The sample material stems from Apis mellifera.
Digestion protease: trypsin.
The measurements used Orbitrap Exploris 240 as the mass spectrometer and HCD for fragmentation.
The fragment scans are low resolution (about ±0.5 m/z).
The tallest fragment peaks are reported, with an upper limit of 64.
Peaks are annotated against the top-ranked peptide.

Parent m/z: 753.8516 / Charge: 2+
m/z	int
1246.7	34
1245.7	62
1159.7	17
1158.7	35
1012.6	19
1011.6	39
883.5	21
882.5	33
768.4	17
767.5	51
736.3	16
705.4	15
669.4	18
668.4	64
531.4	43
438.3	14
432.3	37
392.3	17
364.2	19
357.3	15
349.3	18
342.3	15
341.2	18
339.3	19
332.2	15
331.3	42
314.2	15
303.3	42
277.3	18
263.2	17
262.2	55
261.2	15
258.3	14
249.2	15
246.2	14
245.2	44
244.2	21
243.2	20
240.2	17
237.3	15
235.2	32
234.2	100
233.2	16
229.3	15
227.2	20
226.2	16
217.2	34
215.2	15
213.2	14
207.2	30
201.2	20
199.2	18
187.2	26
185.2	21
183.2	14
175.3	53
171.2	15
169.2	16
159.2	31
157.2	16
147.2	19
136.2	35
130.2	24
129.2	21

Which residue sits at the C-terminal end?
Arginine, i.e. R.

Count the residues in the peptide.
Peptide length = 13 residues.

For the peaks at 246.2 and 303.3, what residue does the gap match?
A difference of 57.1 is observed; it matches glycine (G), residue mass 57.0.

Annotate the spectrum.
| m/z | ion |
|---|---|
| 157.2 | y1-H2O |
| 175.3 | y1 |
| 229.3 | y2-NH3 |
| 234.2 | a2 |
| 244.2 | b2-H2O |
| 245.2 | b2-NH3 |
| 246.2 | y2 |
| 262.2 | b2 |
| 303.3 | y3 |
| 331.3 | b3-H2O |
| 349.3 | b3 |
| 432.3 | y4 |
| 531.4 | y5 |
| 668.4 | y6 |
| 669.4 | y6 isotope |
| 767.5 | y7 |
| 768.4 | y7 isotope |
| 882.5 | y8 |
| 883.5 | y8 isotope |
| 1011.6 | y9 |
| 1012.6 | y9 isotope |
| 1158.7 | y10 |
| 1159.7 | y10 isotope |
| 1245.7 | y11 |
| 1246.7 | y11 isotope |

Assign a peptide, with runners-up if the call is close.
NFSFEDVHVEGAR
Confidence: 99%

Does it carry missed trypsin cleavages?
The peptide contains none.

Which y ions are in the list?
y1, y2, y3, y4, y5, y6, y7, y8, y9, y10 and y11.

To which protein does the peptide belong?
NADH dehydrogenase [ubiquinone] 1 alpha subcomplex subunit 9, mitochondrial (LOC551866, A0A7M7GKD0), residues 143 to 155.